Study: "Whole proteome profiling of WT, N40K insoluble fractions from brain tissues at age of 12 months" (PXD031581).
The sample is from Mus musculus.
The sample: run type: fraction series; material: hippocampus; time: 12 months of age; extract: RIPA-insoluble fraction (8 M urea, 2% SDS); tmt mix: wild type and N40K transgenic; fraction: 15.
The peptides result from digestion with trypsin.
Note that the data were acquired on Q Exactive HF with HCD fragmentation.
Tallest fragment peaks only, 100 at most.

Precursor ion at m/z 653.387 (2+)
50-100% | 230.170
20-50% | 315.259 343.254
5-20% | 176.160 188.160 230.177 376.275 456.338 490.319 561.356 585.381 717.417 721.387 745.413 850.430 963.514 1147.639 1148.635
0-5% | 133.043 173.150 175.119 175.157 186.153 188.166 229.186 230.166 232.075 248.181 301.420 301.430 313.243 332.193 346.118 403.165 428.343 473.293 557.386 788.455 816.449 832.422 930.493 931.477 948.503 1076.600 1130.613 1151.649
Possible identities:
1. (+229.16)-LLEC(+57.02)ANK(+229.16) (99%)
Modified residues: a TMT 6/10/11-plex tag on the N-terminus, carbamidomethylation on C4 and a TMT 6/10/11-plex tag on K7; Chemical formula: C51[13C]8H102N12[15N]2O16S; Theoretical neutral mass: 1304.7528 Da; Intensity explained: 76%; From protein: Calcium homeostasis modulator protein 5 (Calhm5, Q8R100); Location: 230-236; Organism: Mus musculus
Peaks accounted for: 376.275 (y1), 490.319 (y2), 561.356 (y3), 721.387 (y4), 850.430 (y5), 963.514 (y6), 343.254 (b1), 456.338 (b2), 585.381 (b3), 745.413 (b4), 816.449 (b5), 930.493 (b6), 473.293 (y2-NH3), 832.422 (y5-H2O), 315.259 (a1), 428.343 (a2), 557.386 (a3), 717.417 (a4), 788.455 (a5), 232.075 (C(+57.02)A internal), 346.118 (C(+57.02)AN internal), 403.165 (LEC(+57.02) internal), 133.043 (imm. C(cam)), 230.170 (tag ion)